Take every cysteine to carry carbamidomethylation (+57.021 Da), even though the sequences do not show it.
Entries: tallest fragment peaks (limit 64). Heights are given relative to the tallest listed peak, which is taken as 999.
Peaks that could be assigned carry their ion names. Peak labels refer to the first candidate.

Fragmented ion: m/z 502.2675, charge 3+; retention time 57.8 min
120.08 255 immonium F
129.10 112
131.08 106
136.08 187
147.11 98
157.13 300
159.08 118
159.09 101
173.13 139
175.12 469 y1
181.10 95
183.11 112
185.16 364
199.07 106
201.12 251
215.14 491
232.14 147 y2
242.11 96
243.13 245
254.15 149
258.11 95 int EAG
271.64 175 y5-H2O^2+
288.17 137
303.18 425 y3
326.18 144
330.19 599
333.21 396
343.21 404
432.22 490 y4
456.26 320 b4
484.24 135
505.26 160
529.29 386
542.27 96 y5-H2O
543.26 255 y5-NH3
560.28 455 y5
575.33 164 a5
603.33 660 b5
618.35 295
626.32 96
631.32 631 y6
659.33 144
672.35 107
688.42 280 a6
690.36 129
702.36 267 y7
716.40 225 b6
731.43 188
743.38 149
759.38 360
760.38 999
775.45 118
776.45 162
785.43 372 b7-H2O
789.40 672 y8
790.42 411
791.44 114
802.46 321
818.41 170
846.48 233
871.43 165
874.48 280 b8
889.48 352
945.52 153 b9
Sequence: LRGEFISAAQEAGR
How sure: 0.99
Other contenders: n/a
Chemical formula: C64H105N21O21
Matched intensity: 41%
Bonds covered: 10 of 13
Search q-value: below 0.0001
From protein: Pup--protein ligase (pafA, P9WNU7)
Location: 400-413
Observed mass: 1503.781 Da
Stretches of unproven order: L1-E4

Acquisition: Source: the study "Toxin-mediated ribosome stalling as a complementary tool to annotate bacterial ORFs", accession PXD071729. The origin of the sample is Mycobacterium tuberculosis H37Rv. The proteins underwent trypsin digestion. These spectra were measured on Orbitrap Eclipse.